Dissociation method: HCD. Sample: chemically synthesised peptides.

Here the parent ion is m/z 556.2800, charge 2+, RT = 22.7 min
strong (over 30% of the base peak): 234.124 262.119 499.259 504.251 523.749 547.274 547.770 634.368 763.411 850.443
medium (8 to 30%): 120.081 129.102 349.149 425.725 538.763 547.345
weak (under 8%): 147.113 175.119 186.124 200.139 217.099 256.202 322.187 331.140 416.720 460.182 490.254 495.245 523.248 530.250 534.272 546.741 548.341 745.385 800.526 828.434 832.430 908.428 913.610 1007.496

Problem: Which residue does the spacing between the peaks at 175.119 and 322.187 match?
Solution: The gap comes to 147.068. The residue that fits is phenylalanine (F), residue mass 147.068.

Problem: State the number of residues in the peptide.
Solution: A total of 9 residues.

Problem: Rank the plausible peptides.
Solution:
1) NFSESPKFR | near certain

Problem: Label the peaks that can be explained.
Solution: 120.081 -> imm F, 175.119 -> y1, 234.124 -> a2, 262.119 -> b2, 322.187 -> y2, 331.140 -> b3-H2O, 349.149 -> b3, 416.720 -> y7-H2O++, 425.725 -> y7++, 460.182 -> b4-H2O, 490.254 -> y8-H2O++, 499.259 -> y8++, 547.274 -> parent-H2O++, 547.770 -> parent-NH3++, 634.368 -> y5, 763.411 -> y6, 832.430 -> y7-H2O, 850.443 -> y7

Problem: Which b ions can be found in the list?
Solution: b2 and b3.

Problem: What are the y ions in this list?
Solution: y1, y2, y5, y6, y7 and y8.

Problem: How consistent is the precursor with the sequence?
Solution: Calc. m/z 556.2802, error -0.3 ppm.